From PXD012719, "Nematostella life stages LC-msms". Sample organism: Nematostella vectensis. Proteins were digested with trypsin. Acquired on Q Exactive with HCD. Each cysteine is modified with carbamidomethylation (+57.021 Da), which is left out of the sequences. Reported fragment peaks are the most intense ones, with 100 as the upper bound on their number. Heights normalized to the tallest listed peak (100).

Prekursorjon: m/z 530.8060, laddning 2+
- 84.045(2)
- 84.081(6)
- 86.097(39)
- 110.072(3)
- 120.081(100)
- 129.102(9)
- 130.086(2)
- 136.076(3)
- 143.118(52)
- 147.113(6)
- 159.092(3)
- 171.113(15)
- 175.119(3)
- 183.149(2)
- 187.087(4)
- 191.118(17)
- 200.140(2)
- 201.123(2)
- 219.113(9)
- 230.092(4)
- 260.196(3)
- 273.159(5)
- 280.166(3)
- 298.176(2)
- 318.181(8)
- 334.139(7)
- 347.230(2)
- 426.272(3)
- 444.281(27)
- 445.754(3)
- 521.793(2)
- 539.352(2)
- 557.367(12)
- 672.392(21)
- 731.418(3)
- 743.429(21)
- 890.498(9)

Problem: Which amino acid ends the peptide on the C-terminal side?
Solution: K = lysine.

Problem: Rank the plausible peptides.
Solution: GLFADLPSLK, 0.99

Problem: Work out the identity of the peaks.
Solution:
84.08	Imm-K-NH3
86.10	Imm-L/I
120.08	Imm-F
129.10	y1-H2O
130.09	y1-NH3
143.12	a2
147.11	y1
171.11	b2
191.12	int. FA-CO
201.12	int. SL
219.11	int. FA
260.20	y2
280.17	int. LPS-H2O
298.18	int. LPS
318.18	b3
334.14	int. FAD
347.23	y3
426.27	y4-H2O
444.28	y4
445.75	y8 2+
539.35	y5-H2O
557.37	y5
672.39	y6
743.43	y7
890.50	y8

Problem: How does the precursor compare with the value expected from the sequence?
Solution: The computed m/z is 530.8055; the error is therefore +0.9 ppm.

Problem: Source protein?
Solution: DUF1772-domain-containing protein (NEMVEDRAFT_v1g246929, A7SRF8), residues 28 to 37.